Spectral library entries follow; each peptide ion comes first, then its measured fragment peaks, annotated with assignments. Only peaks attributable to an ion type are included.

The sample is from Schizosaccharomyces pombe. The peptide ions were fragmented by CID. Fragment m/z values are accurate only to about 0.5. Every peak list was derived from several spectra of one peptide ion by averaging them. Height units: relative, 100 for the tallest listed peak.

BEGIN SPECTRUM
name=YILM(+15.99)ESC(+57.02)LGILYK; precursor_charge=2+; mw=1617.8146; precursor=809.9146
249.20;9 (a2)
277.10;9 (b2)
310.20;19 (y2)
390.00;8 (b3)
423.20;41 (y3)
424.20;7 (y3+i)
536.30;9 (y4)
593.50;31 (y5)
606.20;6 (y10-H2O^2)
615.50;10 (y10^2)
662.90;15 (y11-H2O^2)
666.20;10 (b5)
671.90;100 (y11^2)
706.40;14 (y6)
866.30;25 (y7)
953.40;58 (y8)
954.60;14 (y8+i)
1008.30;6 (b8-H2O)
1026.20;16 (b8)
1064.40;9 (y9-H2O)
1082.30;76 (y9)
1178.50;12 (b10-H2O)
1196.30;49 (b10)
1197.40;20 (b10+i)
1229.40;45 (y10)
1230.40;14 (y10+i)
1309.40;27 (b11)
1310.50;16 (b11+i)
1342.50;38 (y11)
1343.60;21 (y11+i)
1472.50;13 (b12)
1473.50;14 (b12+i)
END SPECTRUM
Match confidence: firm